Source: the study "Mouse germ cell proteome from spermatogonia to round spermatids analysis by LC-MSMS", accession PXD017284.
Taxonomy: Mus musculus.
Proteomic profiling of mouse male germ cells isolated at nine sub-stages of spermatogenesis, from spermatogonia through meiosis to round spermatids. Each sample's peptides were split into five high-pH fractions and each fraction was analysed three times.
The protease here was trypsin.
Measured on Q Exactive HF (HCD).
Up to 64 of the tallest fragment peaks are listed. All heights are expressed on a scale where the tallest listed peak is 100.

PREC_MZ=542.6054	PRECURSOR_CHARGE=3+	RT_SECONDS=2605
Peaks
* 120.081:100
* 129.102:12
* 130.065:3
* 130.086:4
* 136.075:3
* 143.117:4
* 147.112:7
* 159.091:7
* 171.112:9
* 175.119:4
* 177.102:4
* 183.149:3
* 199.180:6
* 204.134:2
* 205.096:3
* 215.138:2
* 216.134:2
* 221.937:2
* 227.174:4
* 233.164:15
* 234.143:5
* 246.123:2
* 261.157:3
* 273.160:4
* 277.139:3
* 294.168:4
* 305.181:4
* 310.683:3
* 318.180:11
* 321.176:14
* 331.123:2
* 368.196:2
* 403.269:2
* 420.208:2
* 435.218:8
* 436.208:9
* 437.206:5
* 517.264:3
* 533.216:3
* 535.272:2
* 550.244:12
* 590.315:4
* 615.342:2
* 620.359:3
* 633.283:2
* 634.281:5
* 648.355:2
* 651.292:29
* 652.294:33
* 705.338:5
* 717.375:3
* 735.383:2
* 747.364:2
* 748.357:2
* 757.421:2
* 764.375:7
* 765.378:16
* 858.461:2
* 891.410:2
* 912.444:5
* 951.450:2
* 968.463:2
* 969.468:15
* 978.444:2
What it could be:
1. HRPGSISWDGLDTGK: probable
Formula: C70H108N22O23; Precursor mass error: -0.9 ppm; Matched intensity: 18%; Protein: Phosphatidylethanolamine binding protein 2 (Pbp2, E9QLE5); Residues: 48-62; Stretches of unproven order: H1-R2, P3-S5, G10-L11
What each peak is: 129.10 y1-H2O, 159.09 Imm-W, 147.11 y1, 705.34 y7, 437.21 y8-H2O^2, 305.18 y3, 130.09 y1-NH3, 294.17 b2, 590.32 y6, 277.14 b2-NH3, 517.26 b5-H2O, 717.38 b7-H2O, 620.36 a6, 204.13 y2, 420.21 y4, 368.20 b7^2, 735.38 b7, 648.36 b6, 978.44 y9, 535.27 b5, 891.41 y8